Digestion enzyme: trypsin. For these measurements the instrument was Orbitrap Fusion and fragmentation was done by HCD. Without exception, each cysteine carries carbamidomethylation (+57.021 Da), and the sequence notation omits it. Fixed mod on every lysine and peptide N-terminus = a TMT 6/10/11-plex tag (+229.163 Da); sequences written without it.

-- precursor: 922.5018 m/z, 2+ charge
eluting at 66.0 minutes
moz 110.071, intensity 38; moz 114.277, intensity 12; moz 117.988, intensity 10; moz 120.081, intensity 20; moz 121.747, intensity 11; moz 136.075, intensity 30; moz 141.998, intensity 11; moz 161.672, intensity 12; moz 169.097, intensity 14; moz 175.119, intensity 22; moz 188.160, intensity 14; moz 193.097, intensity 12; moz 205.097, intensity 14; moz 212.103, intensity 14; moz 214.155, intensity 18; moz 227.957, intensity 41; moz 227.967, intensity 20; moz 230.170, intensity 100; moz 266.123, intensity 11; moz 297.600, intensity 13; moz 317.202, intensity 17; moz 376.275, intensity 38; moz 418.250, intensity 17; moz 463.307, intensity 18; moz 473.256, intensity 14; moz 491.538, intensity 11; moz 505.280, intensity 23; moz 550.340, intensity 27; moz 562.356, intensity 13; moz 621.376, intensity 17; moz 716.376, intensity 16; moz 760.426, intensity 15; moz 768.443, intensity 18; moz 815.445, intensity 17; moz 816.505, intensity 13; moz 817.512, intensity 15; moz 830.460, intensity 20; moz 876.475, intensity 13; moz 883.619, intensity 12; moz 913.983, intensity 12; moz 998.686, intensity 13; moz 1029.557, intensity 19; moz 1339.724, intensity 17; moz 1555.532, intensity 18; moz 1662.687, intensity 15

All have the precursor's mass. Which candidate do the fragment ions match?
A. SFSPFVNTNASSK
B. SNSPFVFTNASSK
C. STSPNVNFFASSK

C, which is STSPNVNFFASSK.

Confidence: 99%
Peak labels: imm(F) = 120.081, intact tag = 230.170, b1 = 317.202, y1 = 376.275, b2 = 418.250, y2 = 463.307, b3 = 505.280, y3 = 550.340, y4 = 621.376, b5 = 716.376, y5 = 768.443, b6 = 815.445, precursor-NH3 2+ = 913.983, y7 = 1029.557, y10 = 1339.724